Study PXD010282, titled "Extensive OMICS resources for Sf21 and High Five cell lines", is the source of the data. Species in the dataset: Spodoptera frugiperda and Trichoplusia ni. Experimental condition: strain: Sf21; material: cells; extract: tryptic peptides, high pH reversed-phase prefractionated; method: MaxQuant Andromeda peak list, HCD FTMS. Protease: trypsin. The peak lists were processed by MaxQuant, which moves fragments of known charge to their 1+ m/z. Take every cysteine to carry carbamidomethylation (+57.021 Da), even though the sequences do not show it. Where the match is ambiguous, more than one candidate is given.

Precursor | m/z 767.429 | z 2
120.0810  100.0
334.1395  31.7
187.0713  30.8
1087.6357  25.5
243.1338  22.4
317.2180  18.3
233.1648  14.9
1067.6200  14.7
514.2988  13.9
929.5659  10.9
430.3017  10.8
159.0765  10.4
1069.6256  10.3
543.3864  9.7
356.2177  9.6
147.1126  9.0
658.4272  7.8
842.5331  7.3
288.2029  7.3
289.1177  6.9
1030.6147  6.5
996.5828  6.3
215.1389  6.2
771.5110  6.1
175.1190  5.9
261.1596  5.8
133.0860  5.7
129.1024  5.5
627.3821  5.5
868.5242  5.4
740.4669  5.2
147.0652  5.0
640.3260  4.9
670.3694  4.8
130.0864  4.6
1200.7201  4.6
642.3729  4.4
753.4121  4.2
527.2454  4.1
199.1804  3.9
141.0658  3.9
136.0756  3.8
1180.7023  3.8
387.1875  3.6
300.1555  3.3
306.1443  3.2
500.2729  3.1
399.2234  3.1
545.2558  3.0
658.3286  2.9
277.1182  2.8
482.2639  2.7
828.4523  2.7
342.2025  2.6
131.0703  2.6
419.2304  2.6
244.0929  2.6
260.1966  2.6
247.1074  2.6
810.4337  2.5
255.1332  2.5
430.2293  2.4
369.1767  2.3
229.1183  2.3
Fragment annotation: 147.11: y1+; 260.20: y2+; 317.22: y3+; 430.30: y4+; 543.39: y5+; 842.53: y8+; 929.57: y9+; 1030.61: y10+; 1087.64: y11+; 1200.72: y12+; 187.07: b2+; 334.14: b3+; 129.10: y1-H2O+; 130.09: y1-NH3+; 1069.63: y11-H2O+; 159.08: a2+; 306.14: a3+; 229.12: internal ID; 233.16: internal FL-CO; 261.16: internal FL; 277.12: internal EF; 300.16: internal AID; 342.20: internal IDL; 387.19: internal SAID; 399.22: internal DLIG; 419.23: internal FLGT; 120.08: F immonium
ID: GEFLGTSAIDLIGLK - very strong
Elemental formula: C70H116N16O22
Matched intensity: 63%
Bonds covered: 11 of 14
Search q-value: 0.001
Observed mass: 1532.843 Da